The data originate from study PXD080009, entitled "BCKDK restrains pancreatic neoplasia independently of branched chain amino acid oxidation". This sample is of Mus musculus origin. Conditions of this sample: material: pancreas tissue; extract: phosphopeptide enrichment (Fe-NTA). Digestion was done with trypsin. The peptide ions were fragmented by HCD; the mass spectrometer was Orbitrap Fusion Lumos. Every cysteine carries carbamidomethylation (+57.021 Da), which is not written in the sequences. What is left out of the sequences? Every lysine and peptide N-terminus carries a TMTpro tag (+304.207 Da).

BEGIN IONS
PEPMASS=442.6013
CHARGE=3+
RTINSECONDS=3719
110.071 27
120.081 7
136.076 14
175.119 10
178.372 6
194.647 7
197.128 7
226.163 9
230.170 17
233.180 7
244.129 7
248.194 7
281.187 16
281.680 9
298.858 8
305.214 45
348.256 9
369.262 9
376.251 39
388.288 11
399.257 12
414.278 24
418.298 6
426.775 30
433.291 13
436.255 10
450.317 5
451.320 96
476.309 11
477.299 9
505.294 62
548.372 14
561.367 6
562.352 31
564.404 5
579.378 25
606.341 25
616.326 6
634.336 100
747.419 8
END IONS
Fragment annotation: 226.163 is y1^2 | 281.680 is y3-17^2 | 305.214 is tag ion | 451.320 is y1 | 477.299 is a2 | 505.294 is b2 | 561.367 is y3-18 | 562.352 is y3-17 | 579.378 is y3 | 606.341 is a3 | 616.326 is b3-18 | 634.336 is b3 | 747.419 is b4
Top hit: EAELGAK 0.80
Measured neutral mass: 1324.782 Da